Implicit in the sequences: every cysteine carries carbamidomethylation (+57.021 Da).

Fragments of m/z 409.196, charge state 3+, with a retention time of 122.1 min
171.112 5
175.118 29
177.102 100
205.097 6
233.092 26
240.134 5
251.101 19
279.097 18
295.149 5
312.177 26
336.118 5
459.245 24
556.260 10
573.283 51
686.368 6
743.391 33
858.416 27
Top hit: GFYDGLNFHR (confidence 99%)
Formula: C57H76N16O15; Calculated monoisotopic mass: 1224.5676 Da; Intensity explained: 92%; Cleavages seen: 8 of 9; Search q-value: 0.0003; Residues the ladder does not order: G1-F2
Peaks accounted for: 175.12 [y1 +R], 312.18 [y2 +H], 459.25 [y3 +F], 573.28 [y4 +N], 686.37 [y5 +L], 743.39 [y6 +G], 858.42 [y7 +D], 205.10 [b2 +GF], 295.15 [y2-NH3], 556.26 [y4-NH3], 177.10 [a2], 171.11 [internal GL], 251.10 [internal YD-CO], 279.10 [internal YD], 336.12 [internal YDG]

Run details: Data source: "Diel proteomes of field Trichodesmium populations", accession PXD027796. Field populations of the nitrogen-fixing cyanobacterium Trichodesmium were sampled over a diel cycle in the subtropical Atlantic to follow day-night oscillations of the proteome. Colonies were collected in biological triplicate at several time points, and the study asks how photosynthesis and nitrogen fixation can occur together during the day. Experimental condition: organism: Trichodesmium; material: colonies of mixed morphology; setting: open ocean surface, subtropical Atlantic; extract: SDS protein extract, tryptic digest. Protease for the digest: trypsin. Measured on Q Exactive HF.